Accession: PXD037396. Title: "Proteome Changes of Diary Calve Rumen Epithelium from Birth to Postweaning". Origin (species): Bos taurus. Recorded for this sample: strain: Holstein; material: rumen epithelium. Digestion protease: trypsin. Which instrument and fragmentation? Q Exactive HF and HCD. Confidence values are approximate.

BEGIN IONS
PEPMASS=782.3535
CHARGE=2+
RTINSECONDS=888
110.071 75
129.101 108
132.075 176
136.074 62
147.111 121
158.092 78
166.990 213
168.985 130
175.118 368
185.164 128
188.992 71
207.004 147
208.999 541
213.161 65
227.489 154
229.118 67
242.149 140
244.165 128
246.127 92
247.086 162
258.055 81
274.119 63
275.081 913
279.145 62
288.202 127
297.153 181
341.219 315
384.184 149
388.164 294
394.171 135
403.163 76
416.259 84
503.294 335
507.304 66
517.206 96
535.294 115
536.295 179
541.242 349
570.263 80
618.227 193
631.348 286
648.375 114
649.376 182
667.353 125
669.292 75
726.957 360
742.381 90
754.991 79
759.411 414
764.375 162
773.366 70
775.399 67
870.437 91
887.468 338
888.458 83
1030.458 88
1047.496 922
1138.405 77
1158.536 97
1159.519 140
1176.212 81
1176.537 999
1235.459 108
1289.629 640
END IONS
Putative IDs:
  NC(cam)LEC(cam)QQQSQLR (0.99)
PTMs: carbamidomethylation on C2 and carbamidomethylation on C5 | Calculated mass: 1562.6930 Da | Error: -0.3 ppm | Explained intensity: 56% | Cleavages seen: 10 of 11 | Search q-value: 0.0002 | Species: Bos taurus | Measured neutral mass: 1562.692 Da | Order not fixed by the main ion series: N1-C2
Assigned peaks: y9 1176.537; y8 1047.496; b2 275.081; y10 1289.629; y6 759.411; y1 175.118; y7 887.468; y4 503.294; b3 388.164; y5 631.348; a2 247.086; int. QL 242.149; y9-NH3 1159.519; y2 288.202; y9-H2O 1158.536; b4 517.206; int. C(cam)L-CO 246.127; y7-NH3 870.437; y6-NH3 742.381; y8-NH3 1030.458; y3 416.259; b2-NH3 258.055; y1-NH3 158.092; int. C(cam)LE 403.163; int. C(cam)L 274.119